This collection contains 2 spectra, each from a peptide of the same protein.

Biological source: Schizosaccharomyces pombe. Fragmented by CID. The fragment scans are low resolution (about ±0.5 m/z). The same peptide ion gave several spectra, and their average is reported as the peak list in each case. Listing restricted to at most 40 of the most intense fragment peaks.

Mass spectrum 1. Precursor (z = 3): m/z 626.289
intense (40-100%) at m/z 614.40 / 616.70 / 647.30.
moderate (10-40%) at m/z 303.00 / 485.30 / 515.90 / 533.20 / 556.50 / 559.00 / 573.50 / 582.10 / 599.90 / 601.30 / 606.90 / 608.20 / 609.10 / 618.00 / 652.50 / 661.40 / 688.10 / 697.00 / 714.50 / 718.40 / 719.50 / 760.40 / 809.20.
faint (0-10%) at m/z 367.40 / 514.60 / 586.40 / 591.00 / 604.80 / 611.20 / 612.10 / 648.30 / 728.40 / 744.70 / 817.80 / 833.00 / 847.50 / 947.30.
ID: LEEIAASDSNSLNDDQR
Estimated confidence: secure
Matched peaks:
- 485.30: b4
- 515.90: b10++ or y9-H2O++
- 533.20: y4
- 606.90: b12-H2O++
- 616.70: y11-H2O++
- 647.30: y5
- 648.30: y5 isotope
- 661.40: y12++
- 697.00: y13++
- 714.50: b7
- 760.40: y6
- 817.80: y15++
- 847.50: y7

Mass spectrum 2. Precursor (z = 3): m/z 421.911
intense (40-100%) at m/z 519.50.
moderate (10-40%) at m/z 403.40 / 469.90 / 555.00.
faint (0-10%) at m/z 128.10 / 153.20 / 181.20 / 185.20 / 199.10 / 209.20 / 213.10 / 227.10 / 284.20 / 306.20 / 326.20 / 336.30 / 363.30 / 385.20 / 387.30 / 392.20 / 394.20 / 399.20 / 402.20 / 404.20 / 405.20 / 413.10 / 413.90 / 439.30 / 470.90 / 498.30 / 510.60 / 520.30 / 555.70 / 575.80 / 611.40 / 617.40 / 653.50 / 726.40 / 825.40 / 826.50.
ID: LLVIVYEGTEK
Estimated confidence: secure
Matched peaks:
- 199.10: a2
- 209.20: b2-H2O
- 227.10: b2
- 326.20: b3
- 413.10: y7++
- 439.30: b4
- 469.90: y8++
- 519.50: y9++
- 575.80: y10++
- 726.40: y6
- 825.40: y7
- 826.50: y7 isotope

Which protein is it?
Uncharacterized protein C12G12.07c (SPAC12G12.07c, Q09871).

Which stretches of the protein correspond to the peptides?
LEEIAASDSNSLNDDQR (47-63), LLVIVYEGTEK (157-167).

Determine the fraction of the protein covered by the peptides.
28 of 412 residues; coverage 7%.